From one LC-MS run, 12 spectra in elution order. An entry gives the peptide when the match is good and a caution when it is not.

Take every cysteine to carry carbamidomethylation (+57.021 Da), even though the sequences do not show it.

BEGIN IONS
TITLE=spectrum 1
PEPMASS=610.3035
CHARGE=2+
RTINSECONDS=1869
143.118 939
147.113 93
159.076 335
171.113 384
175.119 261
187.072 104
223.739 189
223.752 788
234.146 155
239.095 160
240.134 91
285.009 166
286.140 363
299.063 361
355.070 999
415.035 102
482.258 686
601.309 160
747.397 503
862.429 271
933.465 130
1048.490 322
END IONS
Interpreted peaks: y1 (147.113), y2 (234.146), y9 (747.397), y10 (862.429), y11 (933.465), y12 (1048.490), b2 (171.113), b3 (286.140), a2 (143.118), internal AS (159.076), internal DA (187.072)
Peptide candidates:
1. AVDADGGGASLASK isolated at M+1 (0.90)

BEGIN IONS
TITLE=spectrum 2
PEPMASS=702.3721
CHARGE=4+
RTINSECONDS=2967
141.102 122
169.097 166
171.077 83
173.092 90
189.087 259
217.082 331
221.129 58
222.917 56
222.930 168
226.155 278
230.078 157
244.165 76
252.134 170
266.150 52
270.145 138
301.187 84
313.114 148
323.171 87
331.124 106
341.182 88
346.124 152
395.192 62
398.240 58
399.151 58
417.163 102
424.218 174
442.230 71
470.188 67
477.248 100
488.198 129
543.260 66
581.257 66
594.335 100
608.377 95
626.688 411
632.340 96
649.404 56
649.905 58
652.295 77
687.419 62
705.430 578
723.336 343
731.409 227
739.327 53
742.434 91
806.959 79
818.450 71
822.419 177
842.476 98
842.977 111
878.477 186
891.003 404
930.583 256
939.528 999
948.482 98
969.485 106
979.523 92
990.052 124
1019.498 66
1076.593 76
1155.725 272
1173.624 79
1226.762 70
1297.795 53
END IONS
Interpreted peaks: y2 (244.165), y3 (301.187), y6 (608.377), y7 (705.430), y9 (930.583), y11 (1155.725), y12 (1226.762), y13 (1297.795), y13++ (649.404), y15++ (742.434), y16++ (806.959), y17++ (842.476), y18++ (891.003), y18+++ (594.335), y19++ (939.528), y19+++ (626.688), y20++ (990.052), b2 (217.082), b3 (346.124), b4 (417.163), b5 (488.198), y2-H2O (226.155), b4-H2O (399.151), b5-H2O (470.188), b8-H2O (739.327), a2 (189.087), internal AP-CO (141.102), internal AP (169.097), internal AT (173.092), internal PAT-H2O (252.134), internal PPA (266.150), internal PAT (270.145), internal APAT (341.182), internal PPAE (395.192), internal PATAT (442.230), internal PPAEGE (581.257), y13++ 13C (649.905), y17++ 13C (842.977)
Peptide candidates:
1. SEEAAPATATPPAEGEAAPKPKPPPIGPK (0.99)

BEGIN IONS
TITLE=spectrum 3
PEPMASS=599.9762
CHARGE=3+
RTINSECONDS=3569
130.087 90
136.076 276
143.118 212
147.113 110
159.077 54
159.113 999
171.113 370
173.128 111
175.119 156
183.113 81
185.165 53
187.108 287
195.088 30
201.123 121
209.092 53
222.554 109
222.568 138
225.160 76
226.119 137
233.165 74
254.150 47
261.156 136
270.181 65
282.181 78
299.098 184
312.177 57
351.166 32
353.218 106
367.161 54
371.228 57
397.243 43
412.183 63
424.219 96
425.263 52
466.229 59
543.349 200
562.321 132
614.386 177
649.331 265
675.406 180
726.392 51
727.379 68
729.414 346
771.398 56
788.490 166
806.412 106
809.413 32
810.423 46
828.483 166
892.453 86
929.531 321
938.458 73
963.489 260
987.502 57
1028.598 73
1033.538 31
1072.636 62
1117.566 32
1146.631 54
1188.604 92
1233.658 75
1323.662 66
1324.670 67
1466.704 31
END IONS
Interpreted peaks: y1 (147.113), y2 (261.156), y3 (424.219), y5 (649.331), y8 (1033.538), y9 (1146.631), y10 (1233.658), y12++ (727.379), y14++ (806.412), b2 (187.108), y1-NH3 (130.087), a2 (159.113), imm Y (136.076)
Peptide candidates:
1. SVASGYSLLRDPQYNK (0.99)

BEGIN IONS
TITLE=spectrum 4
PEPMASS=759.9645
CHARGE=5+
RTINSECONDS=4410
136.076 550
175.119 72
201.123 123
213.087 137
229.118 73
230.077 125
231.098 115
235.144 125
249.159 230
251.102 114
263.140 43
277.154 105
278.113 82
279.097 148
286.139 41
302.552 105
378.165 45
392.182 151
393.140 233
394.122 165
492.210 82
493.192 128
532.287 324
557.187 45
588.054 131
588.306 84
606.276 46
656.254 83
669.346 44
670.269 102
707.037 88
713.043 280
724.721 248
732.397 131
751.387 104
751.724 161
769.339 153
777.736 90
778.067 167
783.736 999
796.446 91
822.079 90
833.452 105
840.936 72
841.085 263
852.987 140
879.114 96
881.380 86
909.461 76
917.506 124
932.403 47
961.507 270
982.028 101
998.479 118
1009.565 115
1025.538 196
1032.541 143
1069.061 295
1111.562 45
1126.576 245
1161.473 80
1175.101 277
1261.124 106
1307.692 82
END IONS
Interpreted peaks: y1 (175.119), y4 (532.287), y5 (669.346), y9 (998.479), y10 (1111.562), y12 (1307.692), y13++ (732.397), y14++ (796.446), y15++ (852.987), y16++ (917.506), y17++ (982.028), y18++ (1025.538), y19++ (1069.061), y19+++ (713.043), y20++ (1126.576), y20+++ (751.387), y21++ (1175.101), y21+++ (783.736), y22+++ (822.079), y23++ (1261.124), y23+++ (841.085), b2 (277.154), b3 (392.182), b5 (670.269), b6 (769.339), b7 (932.403), b9 (1161.473), a2 (249.159), internal DL-CO (201.123), internal DP (213.087), internal DL (229.118), internal ND (230.077), internal VY-CO (235.144), internal YD-CO (251.102), internal VY (263.140), internal YN (278.113), internal YD (279.097), internal DLG (286.139), internal YDV (378.165), internal YND (393.140), internal DYD (394.122), internal DVYN (492.210), internal DYDV (493.192), internal YDYD (557.187), imm Y (136.076), y20+++ 13C (751.724)
Peptide candidates:
1. IYDYDVYNDLGDPDSSEELKRPVLGGSQHPYPR isolated at M+1 (0.99)

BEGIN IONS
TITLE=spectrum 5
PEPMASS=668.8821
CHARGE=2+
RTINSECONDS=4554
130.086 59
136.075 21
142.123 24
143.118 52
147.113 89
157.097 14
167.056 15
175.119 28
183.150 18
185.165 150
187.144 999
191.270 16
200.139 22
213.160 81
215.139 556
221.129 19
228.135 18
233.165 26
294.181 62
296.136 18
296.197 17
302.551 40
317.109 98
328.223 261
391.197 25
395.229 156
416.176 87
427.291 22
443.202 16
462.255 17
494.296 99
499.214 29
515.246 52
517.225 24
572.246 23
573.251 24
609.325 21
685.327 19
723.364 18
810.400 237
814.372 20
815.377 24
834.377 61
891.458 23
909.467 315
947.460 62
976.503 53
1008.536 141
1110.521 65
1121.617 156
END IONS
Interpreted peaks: y1 (147.113), y2 (294.181), y3 (395.229), y4 (494.296), y5 (609.325), y6 (723.364), y7 (810.400), y8 (909.467), y9 (1008.536), y10 (1121.617), b2 (215.139), b3 (328.223), b4 (427.291), y1-NH3 (130.086), y8-H2O (891.458), a2 (187.144), internal LV-CO (185.165), internal LV (213.160), internal SND (317.109), internal VSND (416.176)
Peptide candidates:
1. TILVVSNDVTFK isolated at M+1 (0.99)

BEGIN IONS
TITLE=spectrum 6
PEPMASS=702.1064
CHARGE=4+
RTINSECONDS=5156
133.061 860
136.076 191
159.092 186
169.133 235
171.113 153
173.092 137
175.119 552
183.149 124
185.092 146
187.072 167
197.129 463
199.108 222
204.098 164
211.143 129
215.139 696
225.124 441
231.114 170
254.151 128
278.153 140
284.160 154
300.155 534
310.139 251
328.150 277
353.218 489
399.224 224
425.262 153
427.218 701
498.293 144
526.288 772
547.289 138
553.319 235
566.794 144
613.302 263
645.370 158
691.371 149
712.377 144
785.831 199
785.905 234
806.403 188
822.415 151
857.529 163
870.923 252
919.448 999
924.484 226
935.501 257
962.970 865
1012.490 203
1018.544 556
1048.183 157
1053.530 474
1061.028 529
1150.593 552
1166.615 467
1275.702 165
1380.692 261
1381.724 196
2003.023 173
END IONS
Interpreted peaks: y1 (175.119), y3 (425.262), y4 (553.319), y7 (924.484), y8 (1053.530), y9 (1166.615), y11 (1381.724), y11++ (691.371), y13++ (806.403), y14++ (870.923), y15++ (919.448), y15+++ (613.302), y16++ (962.970), y17++ (1012.490), y18++ (1061.028), internal PVS (284.160), internal PTE-H2O (310.139), internal PTE (328.150), internal PTEV (427.218), internal PTEVV (526.288)
Peptide candidates:
1. SAPTEVVPVSPEDDSKIEEELQHLR isolated at M+1 (0.99)

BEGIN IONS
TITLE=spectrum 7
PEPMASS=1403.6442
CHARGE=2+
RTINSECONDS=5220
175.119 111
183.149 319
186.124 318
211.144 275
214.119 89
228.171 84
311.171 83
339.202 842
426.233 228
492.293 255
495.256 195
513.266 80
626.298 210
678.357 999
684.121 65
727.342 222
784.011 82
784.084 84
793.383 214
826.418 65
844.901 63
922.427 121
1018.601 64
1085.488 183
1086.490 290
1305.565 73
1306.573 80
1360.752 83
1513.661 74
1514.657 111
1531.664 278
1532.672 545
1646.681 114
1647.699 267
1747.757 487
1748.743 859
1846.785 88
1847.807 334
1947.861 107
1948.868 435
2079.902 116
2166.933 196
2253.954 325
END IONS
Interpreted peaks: y1 (175.119), y4 (492.293), y6 (678.357), y7 (793.383), y8 (922.427), y9 (1085.488), y11 (1305.565), y13 (1531.664), y15 (1747.757), y17 (1947.861), b2 (214.119), b3 (311.171), y13-H2O (1513.661), y13-NH3 (1514.657), b20-NH3 (2166.933), a2 (186.124), internal PLQ (339.202), internal PLQS (426.233), internal PLQSS (513.266), y9 13C (1086.490), y11 13C (1306.573), y13 13C (1532.672), y17 13C (1948.868)
Peptide candidates:
1. NVPLQSSMTVTDEPGYYEDGEFGIR isolated at M+2 (0.99)

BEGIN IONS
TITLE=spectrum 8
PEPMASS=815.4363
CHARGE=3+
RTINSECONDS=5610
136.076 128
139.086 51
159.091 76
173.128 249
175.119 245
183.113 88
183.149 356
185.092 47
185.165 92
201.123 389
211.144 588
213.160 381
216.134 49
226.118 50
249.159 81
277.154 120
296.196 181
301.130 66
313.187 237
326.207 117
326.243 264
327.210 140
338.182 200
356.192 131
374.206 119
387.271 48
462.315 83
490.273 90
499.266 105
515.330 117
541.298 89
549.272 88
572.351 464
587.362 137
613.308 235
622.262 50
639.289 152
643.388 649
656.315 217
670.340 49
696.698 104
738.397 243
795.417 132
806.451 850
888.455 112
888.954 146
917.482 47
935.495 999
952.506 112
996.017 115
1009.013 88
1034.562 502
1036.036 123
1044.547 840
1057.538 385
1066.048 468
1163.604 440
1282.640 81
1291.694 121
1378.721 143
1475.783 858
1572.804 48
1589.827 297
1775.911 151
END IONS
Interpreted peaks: y1 (175.119), y3 (387.271), y4 (515.330), y5 (572.351), y6 (643.388), y7 (806.451), y8 (935.495), y9 (1034.562), y10 (1163.604), y11 (1291.694), y12 (1378.721), y13 (1475.783), y13++ (738.397), y14 (1589.827), y14++ (795.417), y15 (1775.911), y15++ (888.455), y18++ (1066.048), b2 (201.123), y8-H2O (917.482), y14-NH3 (1572.804), y17-NH3++ (1009.013), y18-NH3++ (1057.538), b2-H2O (183.113), b3-H2O (296.196), a2 (173.128), internal IP-CO (183.149), internal PS (185.092), internal VL-CO (185.165), internal IP (211.144), internal VL (213.160), internal SK (216.134), internal WN (301.130), internal PSK (313.187), internal PSK(carb)-H2O (338.182), internal PSK(carb) (356.192), internal PSKEV (541.298), internal PSK(carb)WN (656.315), internal PSKEVE (670.340), imm Y (136.076), imm W (159.091), y15++ 13C (888.954)
Peptide candidates:
1. LSIPSK(carb)WNPSKEVEYAGQVLR (0.80)

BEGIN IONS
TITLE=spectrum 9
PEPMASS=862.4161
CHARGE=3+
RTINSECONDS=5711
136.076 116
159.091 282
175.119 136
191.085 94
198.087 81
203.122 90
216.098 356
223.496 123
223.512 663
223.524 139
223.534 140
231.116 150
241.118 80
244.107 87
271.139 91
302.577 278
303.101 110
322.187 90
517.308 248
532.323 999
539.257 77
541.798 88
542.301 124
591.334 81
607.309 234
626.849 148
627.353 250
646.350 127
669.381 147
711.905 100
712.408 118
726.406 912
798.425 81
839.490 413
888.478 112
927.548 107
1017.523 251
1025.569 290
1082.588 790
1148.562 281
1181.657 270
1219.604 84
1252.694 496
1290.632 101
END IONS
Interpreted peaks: y1 (175.119), y4 (517.308), y5 (646.350), y7 (888.478), y8 (1017.523), y9 (1148.562), y10 (1219.604), y11 (1290.632), b2 (231.116), a2 (203.122), imm Y (136.076)
Peptide candidates:
1. MVVSTYQAASGAGAAAMEELELQTR isolated at M+1 (0.85)

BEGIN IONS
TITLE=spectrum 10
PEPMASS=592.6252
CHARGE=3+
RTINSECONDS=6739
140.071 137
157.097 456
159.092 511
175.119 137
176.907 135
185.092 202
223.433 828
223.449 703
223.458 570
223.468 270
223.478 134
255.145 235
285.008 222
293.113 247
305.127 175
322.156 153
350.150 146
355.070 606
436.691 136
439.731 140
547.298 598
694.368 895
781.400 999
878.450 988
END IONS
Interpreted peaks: y1 (175.119), y4 (547.298), y5 (694.368), y6 (781.400), y7 (878.450), y7++ (439.731), b2 (350.150), y2-NH3 (255.145), a2 (322.156), internal PS-CO (157.097), internal PS (185.092), internal YE (293.113), imm W (159.092)
Peptide candidates:
1. WYEIASFPSFFQPR isolated at M+1 (0.90)

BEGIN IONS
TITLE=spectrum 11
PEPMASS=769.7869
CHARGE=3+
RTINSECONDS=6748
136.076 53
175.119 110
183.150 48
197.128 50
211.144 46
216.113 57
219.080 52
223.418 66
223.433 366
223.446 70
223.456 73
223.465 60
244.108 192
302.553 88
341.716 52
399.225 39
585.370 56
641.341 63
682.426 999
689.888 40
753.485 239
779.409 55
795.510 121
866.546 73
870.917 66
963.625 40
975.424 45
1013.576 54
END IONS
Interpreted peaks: y1 (175.119), y5 (585.370), y6 (682.426), y6++ (341.716), y7 (795.510), y8 (866.546), y9 (1013.576), b7 (753.485), b9 (963.625), internal LP-CO (183.150), internal LP (211.144), internal AM(ox) (219.080), internal LDAV (399.225)
Peptide candidates:
1. KLLDAVLPLSTAAM(ox)ALPPLSIR isolated at M+1 (0.90)

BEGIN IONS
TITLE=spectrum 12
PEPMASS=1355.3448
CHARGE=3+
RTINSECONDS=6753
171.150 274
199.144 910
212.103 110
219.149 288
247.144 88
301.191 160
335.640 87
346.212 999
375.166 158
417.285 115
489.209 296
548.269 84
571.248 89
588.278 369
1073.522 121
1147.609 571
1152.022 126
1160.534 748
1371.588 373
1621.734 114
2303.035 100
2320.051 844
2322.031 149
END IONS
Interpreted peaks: y14 (1371.588), y16 (1621.734), y23 (2320.051), y23++ (1160.534), b2 (199.144), b3 (346.212), y3-NH3 (375.166), y23-NH3 (2303.035), y23-NH3++ (1152.022), a2 (171.150), internal PN (212.103), internal VF-CO (219.149), internal VF (247.144), internal PNYN (489.209), internal PNYNV (588.278)
Peptide candidates:
1. VVFVPNYNVSVAEVLIPGSELSQHISTAGMEASGTSNMK isolated at M+1 (0.60)

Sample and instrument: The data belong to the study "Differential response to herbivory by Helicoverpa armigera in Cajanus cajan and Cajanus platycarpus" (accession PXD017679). The material is from Cajanus cajan. The sample: material: leaf. The enzyme used for digestion was trypsin. Data were collected on Q Exactive HF.